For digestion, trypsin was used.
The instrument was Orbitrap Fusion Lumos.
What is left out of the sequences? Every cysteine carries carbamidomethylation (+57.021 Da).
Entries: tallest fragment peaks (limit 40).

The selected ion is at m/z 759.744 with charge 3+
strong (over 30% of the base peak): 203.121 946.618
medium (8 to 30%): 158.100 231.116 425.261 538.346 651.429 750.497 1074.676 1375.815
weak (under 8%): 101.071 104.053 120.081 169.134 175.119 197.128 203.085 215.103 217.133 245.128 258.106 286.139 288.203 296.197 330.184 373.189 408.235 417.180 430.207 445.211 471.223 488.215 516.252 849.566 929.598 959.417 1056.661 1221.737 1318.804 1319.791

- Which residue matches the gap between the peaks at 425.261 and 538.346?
  The spacing comes out at 113.085. That corresponds to leucine or isoleucine (L/I), residue mass 113.084.

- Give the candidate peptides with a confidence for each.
    MVVDAANSNGPFQPVVLLHIR - confident

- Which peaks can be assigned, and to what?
  101.071 Imm-Q | 104.053 Imm-M | 120.081 Imm-F | 169.134 internal PV-28 | 175.119 y1 | 197.128 internal PV | 203.121 a2 | 215.103 internal VD | 217.133 internal PF-28 | 231.116 b2 | 245.128 internal PF | 258.106 internal DAA | 286.139 internal VDA | 288.203 y2 | 296.197 internal PVV | 330.184 b3 | 373.189 internal PFQ | 408.235 y3-17 | 425.261 y3 | 430.207 internal GPFQ | 445.211 b4 | 516.252 b5 | 538.346 y4 | 651.429 y5 | 750.497 y6 | 849.566 y7 | 929.598 y8-17 | 946.618 y8 | 959.417 b10 | 1074.676 y9 | 1221.737 y10 | 1318.804 y11 | 1375.815 y12

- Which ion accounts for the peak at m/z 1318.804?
  The peak at m/z 1318.804 is assigned to y11, which represents the last 11 residues (PFQPVVLLHIR), charge 1+.

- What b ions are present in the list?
  b2, b3, b4, b5 and b10.